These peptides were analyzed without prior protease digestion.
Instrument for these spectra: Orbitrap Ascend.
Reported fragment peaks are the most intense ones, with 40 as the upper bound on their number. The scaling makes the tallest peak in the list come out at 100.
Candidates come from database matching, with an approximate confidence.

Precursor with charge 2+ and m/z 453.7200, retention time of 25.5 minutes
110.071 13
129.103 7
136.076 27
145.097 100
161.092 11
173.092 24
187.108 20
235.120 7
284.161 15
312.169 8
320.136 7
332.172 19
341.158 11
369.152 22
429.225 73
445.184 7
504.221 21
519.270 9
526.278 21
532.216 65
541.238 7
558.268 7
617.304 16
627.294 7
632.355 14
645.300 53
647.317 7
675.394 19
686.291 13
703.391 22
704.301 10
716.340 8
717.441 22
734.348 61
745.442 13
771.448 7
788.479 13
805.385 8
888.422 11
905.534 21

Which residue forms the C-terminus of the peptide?
Residue: alanine (A).

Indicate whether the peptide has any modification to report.
No, there is none to report.

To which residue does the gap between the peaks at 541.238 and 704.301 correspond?
The separation is 163.063, consistent with tyrosine (Y) at residue mass 163.063.

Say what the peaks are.
647.317 → y6
734.348 → y7
805.385 → y8
173.092 → b2
541.238 → b6
704.301 → b7
716.340 → y7-H2O
686.291 → b7-H2O
145.097 → a2
369.152 → internal SSGH
445.184 → internal SGHY
110.071 → immonium H
136.076 → immonium Y

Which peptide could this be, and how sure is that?
TASSGHYIA - very high, 99%

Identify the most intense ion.
m/z 145.097: a2, the first 2 residues (TA), charge 1+, minus CO.

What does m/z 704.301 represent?
That peak, m/z 704.301, is b7: the first 7 residues (TASSGHY), charge 1+.